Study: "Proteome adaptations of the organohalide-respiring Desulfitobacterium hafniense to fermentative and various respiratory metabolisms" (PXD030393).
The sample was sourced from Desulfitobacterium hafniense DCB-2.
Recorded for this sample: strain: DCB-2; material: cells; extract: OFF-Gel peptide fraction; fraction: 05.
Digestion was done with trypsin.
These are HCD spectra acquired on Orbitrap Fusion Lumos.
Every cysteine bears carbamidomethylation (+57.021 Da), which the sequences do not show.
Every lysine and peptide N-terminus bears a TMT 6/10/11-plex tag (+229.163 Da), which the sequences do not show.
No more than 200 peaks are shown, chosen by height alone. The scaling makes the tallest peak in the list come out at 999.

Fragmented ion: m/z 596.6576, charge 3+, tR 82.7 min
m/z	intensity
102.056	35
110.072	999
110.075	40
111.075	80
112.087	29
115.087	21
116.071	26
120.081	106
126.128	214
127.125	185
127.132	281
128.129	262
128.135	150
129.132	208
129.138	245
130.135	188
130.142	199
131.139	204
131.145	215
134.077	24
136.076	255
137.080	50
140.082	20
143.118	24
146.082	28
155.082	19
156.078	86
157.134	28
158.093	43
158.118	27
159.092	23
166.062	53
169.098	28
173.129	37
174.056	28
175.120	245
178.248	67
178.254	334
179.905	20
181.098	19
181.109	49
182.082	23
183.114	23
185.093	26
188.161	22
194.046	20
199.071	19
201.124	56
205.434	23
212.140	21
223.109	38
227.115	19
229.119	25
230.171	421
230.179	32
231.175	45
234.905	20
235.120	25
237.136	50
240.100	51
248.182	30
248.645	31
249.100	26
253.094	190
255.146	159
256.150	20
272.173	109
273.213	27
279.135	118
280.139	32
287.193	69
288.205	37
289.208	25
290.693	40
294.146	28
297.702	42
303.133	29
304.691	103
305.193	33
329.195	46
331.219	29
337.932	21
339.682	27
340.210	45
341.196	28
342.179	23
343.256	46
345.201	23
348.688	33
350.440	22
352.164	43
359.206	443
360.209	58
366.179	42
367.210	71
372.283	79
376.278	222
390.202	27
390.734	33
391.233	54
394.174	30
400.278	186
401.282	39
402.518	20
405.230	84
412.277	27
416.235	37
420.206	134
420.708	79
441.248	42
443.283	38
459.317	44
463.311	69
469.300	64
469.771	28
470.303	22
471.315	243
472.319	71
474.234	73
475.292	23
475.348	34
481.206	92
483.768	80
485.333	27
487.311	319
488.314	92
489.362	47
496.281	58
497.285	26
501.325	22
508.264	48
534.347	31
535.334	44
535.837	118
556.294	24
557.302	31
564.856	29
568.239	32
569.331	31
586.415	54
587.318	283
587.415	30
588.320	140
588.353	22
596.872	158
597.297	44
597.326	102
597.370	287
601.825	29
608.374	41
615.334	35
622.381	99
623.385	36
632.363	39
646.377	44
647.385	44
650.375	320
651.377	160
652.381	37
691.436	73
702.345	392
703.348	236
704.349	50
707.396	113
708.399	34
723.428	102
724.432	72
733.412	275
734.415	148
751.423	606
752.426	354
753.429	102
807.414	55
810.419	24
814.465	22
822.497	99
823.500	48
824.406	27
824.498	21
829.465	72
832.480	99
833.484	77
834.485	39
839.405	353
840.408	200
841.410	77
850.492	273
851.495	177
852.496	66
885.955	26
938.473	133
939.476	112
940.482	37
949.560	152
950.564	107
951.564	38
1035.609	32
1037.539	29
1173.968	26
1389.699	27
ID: GLSYTVVHDLDSPR
Conf.: very high, 99%
Lower-ranked matches: nothing close
Modified residues: only the fixed ones | Formula: C76[13C]4H127N20[15N]O25 | Mass error: +5.2 ppm | Cleavages seen: 13 of 13 | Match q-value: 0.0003 | Protein: ATP-dependent endonuclease of the OLD family-like protein (Dhaf_4449, B8FVQ2) | Position in protein: 436-449 | Taxon: Desulfitobacterium hafniense | Peptide ends: one end was not made by the enzyme | Stretches of unproven order: none
Assigned peaks: 110.072: H immonium | 111.075: H immonium iso1 | 112.087: R-NH3 immonium | 126.128: reporter ion | 127.125: reporter ion | 127.132: reporter ion | 128.129: reporter ion | 128.135: reporter ion | 129.132: reporter ion | 129.138: reporter ion | 130.135: reporter ion | 130.142: reporter ion | 131.139: reporter ion | 131.145: reporter ion | 136.076: Y immonium | 137.080: Y immonium iso1 | 158.093: y1-NH3 | 173.129: int. LS-CO | 175.120: y1 | 183.114: int. LS-H2O | 185.093: int. SP | 201.124: int. LS | 229.119: int. DL | 230.171: intact tag | 231.175: intact tag iso1 | 237.136: int. VH | 253.094: int. HD | 255.146: y2-NH3 | 256.150: y2-NH3 iso1 | 272.173: y2 | 287.193: b1 | 341.196: y3-H2O | 342.179: y3-NH3 | 352.164: int. VHD | 359.206: y3 | 360.209: y3 iso1 | 366.179: int. HDL | 372.283: a2 | 400.278: b2 | 401.282: b2 iso1 | 420.206: y7^2+ | 420.708: y7^2+ iso1 | 459.317: a3 | 469.300: b3-H2O | 470.303: b3-H2O iso1 | 474.234: y4 | 481.206: int. HDLD | 487.311: b3 | 488.314: b3 iso1 | 587.318: y5 | 588.320: y5 iso1 | 622.381: a4 | 623.385: a4 iso1 | 632.363: b4-H2O | 650.375: b4 | 651.377: b4 iso1 | 652.381: b4 iso2 | 702.345: y6 | 703.348: y6 iso1 | 704.349: y6 iso2 | 723.428: a5 | 724.432: a5 iso1 | 733.412: b5-H2O | 734.415: b5-H2O iso1 | 751.423: b5 | 752.426: b5 iso1 | 753.429: b5 iso2 | 822.497: a6 | 823.500: a6 iso1 | 824.498: a6 iso2 | 832.480: b6-H2O | 833.484: b6-H2O iso1 | 834.485: b6-H2O iso2 | 839.405: y7 | 840.408: y7 iso1 | 841.410: y7 iso2 | 850.492: b6 | 851.495: b6 iso1 | 852.496: b6 iso2 | 938.473: y8 | 939.476: y8 iso1 | 940.482: y8 iso2 | 949.560: b7 | 950.564: b7 iso1 | 951.564: b7 iso2 | 1037.539: y9